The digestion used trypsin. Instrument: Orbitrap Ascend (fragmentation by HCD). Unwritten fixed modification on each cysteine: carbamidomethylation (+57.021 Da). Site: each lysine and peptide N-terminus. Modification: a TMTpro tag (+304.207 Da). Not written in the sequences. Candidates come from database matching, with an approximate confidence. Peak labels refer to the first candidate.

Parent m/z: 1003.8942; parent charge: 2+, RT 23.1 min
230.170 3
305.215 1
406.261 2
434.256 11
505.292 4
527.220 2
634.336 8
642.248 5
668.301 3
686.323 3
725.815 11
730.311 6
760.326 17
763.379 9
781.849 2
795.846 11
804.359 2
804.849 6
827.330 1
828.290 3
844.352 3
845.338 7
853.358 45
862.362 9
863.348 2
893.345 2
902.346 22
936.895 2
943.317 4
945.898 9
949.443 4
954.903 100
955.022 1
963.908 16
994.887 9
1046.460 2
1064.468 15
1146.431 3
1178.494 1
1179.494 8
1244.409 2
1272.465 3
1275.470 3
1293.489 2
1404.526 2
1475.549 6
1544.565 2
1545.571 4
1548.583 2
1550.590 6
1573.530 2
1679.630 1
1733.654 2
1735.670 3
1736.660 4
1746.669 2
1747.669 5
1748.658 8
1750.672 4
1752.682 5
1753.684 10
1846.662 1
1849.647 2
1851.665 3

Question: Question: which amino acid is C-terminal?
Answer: The residue is glutamate (E).

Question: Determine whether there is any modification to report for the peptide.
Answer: Yes, it is modified: phosphorylation on S11.

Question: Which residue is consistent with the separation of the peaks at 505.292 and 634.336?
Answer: A difference of 129.044 is observed; it matches glutamate (E), residue mass 129.043.

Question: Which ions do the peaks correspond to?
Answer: y7+ 828.29, y8+ 943.32, y11+ 1244.41, y14+ 1573.53, b1+ 434.26, b2+ 505.29, b3+ 634.34, b4+ 763.38, b6+ 949.44, b7+ 1064.47, b8+ 1179.49, b9++ 668.30, b10++ 725.82, y7-H3PO4+ 730.31, y8-H3PO4+ 845.34, y11-H3PO4+ 1146.43, y12-H3PO4+ 1275.47, y13-H3PO4+ 1404.53, y14-H3PO4+ 1475.55, b7-H2O+ 1046.46, b11-H3PO4++ 760.33, b12-H3PO4++ 795.85, b13-NH3++ 893.35, a1+ 406.26, precursor-H3PO4++ 954.90, precursor-H2O++ 994.89, tag ion 305.22

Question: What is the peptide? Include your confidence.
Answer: EAEEGEDDRDS[+79.9663]ANGE [secure]